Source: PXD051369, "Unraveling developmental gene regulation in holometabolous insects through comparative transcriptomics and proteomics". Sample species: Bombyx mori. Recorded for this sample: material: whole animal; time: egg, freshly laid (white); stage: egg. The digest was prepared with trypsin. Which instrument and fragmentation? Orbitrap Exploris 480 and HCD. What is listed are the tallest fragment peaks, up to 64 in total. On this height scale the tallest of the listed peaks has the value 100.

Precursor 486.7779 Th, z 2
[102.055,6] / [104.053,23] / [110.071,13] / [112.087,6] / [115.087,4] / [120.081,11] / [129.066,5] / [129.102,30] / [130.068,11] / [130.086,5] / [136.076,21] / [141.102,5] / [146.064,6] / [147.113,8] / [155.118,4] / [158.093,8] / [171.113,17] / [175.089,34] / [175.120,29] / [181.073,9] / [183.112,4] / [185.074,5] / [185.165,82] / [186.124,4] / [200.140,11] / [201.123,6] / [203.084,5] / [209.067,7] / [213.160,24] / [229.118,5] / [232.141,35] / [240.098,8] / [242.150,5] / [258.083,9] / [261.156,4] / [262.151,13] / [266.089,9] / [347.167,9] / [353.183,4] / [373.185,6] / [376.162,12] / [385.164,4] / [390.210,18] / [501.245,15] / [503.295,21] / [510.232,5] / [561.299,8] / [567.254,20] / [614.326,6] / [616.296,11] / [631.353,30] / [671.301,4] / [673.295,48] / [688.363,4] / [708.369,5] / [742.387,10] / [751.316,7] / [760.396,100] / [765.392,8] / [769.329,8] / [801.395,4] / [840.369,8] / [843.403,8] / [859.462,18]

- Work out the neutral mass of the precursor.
  Take the m/z, subtract 1.00728, multiply what remains by 2, and you get 971.541 Da.

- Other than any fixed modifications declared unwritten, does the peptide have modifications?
  No, there is none to report.

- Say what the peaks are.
  y1 +R (175.120) | y2 +S (262.151) | y3 +Q (390.210) | y4 +I (503.295) | y5 +Q (631.353) | y6 +E (760.396) | y7 +V (859.462) | b2 +LV (213.160) | y1-NH3 (158.093) | y3-NH3 (373.185) | y5-NH3 (614.326) | y6-H2O (742.387) | a2 (185.165) | VE-CO internal (201.123) | VE internal (229.118) | QI internal (242.150) | immonium E (102.055) | immonium R-NH3 (112.087)

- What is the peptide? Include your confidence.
  LVEQIQSR 0.99

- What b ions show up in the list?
  b2.

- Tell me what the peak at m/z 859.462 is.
  m/z 859.462 = y7; the last 7 residues (VEQIQSR), charge 1+.